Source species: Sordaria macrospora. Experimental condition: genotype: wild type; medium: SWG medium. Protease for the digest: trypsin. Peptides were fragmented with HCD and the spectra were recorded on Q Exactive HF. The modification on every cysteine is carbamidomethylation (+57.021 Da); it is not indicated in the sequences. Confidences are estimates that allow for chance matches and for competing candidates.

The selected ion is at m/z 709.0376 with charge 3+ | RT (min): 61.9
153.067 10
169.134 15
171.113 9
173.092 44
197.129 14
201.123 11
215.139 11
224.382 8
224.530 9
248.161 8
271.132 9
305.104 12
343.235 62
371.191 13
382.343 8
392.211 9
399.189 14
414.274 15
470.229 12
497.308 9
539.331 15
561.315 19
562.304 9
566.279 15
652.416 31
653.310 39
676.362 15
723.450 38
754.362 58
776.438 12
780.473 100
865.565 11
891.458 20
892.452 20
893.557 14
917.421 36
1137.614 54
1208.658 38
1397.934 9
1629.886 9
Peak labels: 780.473 = b7, 754.362 = y8, 1137.614 = b10, 653.310 = y7, 1208.658 = b11, 723.450 = b6, 917.421 = y9, 652.416 = b5, 566.279 = y6, 539.331 = b4, 893.557 = b8, 371.191 = internal AGIE, 865.565 = a8, 171.113 = internal GI, 392.211 = y4, 248.161 = y2
Candidate: [Formyl]-RLLQLAGIEDAYTSSSGSTK, moderate
Observed mass: 2124.091 Da